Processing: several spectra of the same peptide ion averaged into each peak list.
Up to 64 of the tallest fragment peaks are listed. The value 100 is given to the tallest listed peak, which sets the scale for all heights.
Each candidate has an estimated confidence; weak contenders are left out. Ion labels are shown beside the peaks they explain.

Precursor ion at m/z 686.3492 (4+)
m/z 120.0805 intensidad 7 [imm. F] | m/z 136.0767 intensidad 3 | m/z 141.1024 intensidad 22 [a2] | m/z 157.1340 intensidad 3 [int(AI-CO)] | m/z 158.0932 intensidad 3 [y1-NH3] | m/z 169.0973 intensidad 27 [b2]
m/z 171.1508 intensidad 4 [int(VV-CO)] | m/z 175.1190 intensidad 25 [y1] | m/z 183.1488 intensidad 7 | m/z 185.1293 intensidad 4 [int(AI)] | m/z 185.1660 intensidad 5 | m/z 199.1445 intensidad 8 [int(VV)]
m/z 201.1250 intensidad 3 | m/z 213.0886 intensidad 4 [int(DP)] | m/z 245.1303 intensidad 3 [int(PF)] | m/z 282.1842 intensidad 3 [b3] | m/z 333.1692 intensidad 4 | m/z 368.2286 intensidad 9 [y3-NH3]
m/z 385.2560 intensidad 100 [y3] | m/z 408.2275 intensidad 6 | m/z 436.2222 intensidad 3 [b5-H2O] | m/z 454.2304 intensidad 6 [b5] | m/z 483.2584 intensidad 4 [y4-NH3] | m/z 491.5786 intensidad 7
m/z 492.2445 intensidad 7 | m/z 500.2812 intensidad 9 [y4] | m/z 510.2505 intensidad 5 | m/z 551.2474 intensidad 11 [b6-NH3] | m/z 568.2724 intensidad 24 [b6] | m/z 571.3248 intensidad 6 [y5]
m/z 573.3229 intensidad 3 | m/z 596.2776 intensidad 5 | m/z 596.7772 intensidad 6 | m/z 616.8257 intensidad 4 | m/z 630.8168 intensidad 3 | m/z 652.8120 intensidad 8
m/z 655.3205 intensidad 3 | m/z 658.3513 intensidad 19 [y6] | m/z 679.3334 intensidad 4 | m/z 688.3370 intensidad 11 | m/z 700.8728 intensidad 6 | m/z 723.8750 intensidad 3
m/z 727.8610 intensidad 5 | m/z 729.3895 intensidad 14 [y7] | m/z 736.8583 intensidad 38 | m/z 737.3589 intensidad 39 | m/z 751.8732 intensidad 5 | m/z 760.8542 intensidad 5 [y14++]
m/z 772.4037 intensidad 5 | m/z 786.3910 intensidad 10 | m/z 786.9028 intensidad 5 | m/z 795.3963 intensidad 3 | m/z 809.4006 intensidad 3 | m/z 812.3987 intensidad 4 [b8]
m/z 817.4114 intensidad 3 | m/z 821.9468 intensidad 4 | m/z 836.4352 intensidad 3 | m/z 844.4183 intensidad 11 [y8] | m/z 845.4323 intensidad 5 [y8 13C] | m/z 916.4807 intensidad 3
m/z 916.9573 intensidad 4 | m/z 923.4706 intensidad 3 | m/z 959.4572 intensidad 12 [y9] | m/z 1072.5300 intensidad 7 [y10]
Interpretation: PAIGDNPFVVVLPDVVIDDASADPLR plus a potassium ion in place of a proton (+37.956 Da), site not determined
Certainty: almost certain
Runners-up: none

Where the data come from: Sample from Escherichia coli. The peptide ions were fragmented by HCD.